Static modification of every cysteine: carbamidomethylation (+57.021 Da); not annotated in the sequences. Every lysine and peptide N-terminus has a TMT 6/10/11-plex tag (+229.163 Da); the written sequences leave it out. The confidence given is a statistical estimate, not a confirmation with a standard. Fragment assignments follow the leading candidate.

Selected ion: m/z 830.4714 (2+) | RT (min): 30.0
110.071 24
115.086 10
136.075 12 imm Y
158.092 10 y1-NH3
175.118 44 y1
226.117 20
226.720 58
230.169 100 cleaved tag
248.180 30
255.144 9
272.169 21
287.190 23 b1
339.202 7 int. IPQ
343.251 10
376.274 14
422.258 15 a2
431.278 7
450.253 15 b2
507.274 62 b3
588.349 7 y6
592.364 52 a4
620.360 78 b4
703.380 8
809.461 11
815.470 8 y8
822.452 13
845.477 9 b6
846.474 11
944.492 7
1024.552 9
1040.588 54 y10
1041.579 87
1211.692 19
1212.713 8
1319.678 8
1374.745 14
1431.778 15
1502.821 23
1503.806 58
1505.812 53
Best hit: GYGIPQLNSAIAAR (very high, 99%)
Modified residues: only the fixed ones
Molecular formula: C71[13C]4H123N20[15N]O21
Calculated monoisotopic mass: 1658.9307 Da
Cleavages seen: 7 of 13
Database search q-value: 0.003
Measured neutral mass: 1658.928 Da

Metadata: Biological source: Arabidopsis thaliana. Recorded for this sample: material: whole seedlings. Proteolysis was carried out with trypsin. How were the spectra acquired? On Q Exactive, using HCD.